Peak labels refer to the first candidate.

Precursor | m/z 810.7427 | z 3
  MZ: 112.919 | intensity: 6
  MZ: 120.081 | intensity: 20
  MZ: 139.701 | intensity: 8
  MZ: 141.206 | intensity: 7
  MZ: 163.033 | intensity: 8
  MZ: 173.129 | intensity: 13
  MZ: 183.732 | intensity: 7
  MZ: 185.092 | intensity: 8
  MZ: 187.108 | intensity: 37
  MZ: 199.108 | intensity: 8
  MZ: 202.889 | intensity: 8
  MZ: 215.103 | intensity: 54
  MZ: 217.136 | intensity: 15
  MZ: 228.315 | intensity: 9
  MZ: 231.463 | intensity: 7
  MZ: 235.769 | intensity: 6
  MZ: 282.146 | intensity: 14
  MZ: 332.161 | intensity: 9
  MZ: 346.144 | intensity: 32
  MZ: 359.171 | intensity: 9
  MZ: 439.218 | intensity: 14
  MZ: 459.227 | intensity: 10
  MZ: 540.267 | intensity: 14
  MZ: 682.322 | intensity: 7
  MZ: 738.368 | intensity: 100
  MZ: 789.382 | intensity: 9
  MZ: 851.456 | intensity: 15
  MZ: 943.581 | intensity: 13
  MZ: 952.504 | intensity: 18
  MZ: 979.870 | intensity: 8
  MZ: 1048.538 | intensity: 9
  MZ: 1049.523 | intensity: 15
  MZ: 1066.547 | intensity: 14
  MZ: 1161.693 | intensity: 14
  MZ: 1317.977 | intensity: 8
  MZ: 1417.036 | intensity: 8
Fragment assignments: 738.368 y6, 215.103 b2, 187.108 a2, 346.144 b3, 120.081 immonium F, 952.504 y8, 851.456 y7, 1049.523 b9, 1066.547 y9, 439.218 y3, 540.267 y4, 459.227 b4, 789.382 b7, 1048.538 y9-H2O, 199.108 PT internal
Proposed peptide: DVMLQTTFLDSINTLPTTYEK
P(correct): 0.99
Modified residues: none
Molecular formula: C108H172N24O37S
Mass error: +1.1 ppm
Explained intensity: 66%
Observed mass: 2429.206 Da

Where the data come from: Digestion of the proteins employed trypsin. Source instrument: Q Exactive.